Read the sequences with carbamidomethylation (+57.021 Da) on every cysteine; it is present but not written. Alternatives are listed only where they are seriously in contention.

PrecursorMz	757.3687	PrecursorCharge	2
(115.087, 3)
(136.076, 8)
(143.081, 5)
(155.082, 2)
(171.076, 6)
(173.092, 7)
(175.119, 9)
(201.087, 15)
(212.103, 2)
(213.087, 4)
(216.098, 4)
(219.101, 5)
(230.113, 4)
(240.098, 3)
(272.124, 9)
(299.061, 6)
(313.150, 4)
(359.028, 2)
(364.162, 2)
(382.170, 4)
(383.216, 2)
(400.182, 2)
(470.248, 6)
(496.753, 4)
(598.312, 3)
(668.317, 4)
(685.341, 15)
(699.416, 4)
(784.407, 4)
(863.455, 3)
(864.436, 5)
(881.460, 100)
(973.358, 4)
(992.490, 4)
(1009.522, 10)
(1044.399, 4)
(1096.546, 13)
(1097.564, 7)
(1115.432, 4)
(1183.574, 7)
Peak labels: 115.09 a2, 143.08 b2, 175.12 y1, 212.10 b3-H2O, 216.10 internal-SQ, 230.11 b3, 313.15 b4-H2O, 383.22 y3, 400.18 b5-H2O, 470.25 y4, 496.75 y9-NH3(2+), 598.31 y5, 668.32 y6-NH3, 685.34 y6, 784.41 y7, 863.46 y8-H2O, 864.44 y8-NH3, 881.46 y8, 992.49 y9-NH3, 1009.52 y9, 1096.55 y10, 1183.57 y11
Leading candidate: AASTSSQPVSQSHAR
P(correct): 99%
Modified residues: none | Chemical formula: C60H100N22O24 | Precursor mass error: -3.5 ppm | Intensity explained: 69% | From protein: Arf-GAP domain and FG repeat-containing protein 2 (AGFG2, O95081) | Residues: 189-203 | Precursor neutral mass: 1512.723 Da | Order not fixed by the main ion series: H13-A14

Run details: The sample originates from Homo sapiens. Fragmented by HCD.